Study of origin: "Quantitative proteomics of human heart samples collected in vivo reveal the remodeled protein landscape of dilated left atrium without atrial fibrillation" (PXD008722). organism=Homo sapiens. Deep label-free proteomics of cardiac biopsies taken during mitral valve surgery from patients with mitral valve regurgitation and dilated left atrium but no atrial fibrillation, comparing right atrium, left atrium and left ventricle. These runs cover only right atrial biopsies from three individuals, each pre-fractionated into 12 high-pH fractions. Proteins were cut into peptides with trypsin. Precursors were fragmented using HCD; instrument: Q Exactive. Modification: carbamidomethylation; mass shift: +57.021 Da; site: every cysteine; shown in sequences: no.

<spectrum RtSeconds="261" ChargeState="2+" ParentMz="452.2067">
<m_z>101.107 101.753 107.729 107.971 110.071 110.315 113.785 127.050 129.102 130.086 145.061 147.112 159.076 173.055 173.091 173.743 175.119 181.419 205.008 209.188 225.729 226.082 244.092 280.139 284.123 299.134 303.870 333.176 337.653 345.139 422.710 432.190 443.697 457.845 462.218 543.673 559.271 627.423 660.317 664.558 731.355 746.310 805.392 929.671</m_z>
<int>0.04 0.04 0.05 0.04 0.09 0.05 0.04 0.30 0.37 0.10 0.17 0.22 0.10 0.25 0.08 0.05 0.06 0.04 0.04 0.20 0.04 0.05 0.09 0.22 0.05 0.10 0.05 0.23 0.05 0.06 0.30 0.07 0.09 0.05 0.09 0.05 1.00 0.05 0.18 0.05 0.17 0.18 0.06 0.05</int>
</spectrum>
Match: GDATPEGEK [very high]
PTMs: none; Chemical formula: C36H58N10O17; Explained intensity: 61%; Species: Homo sapiens; Residues whose order the peaks leave open: G1-D2, G7-E8
Fragment annotation: imm. K = 101.107 | y1-18 = 129.102 | y1-17 = 130.086 | a2 = 145.061 | y1 = 147.112 | b2 = 173.055 | internal-AT = 173.091 | b3-18 = 226.082 | b3 = 244.092 | y5^2 = 280.139 | internal-PEG = 284.123 | y3 = 333.176 | b4 = 345.139 | p-17^2 = 443.697 | y4 = 462.218 | y5 = 559.271 | y6 = 660.317 | y7 = 731.355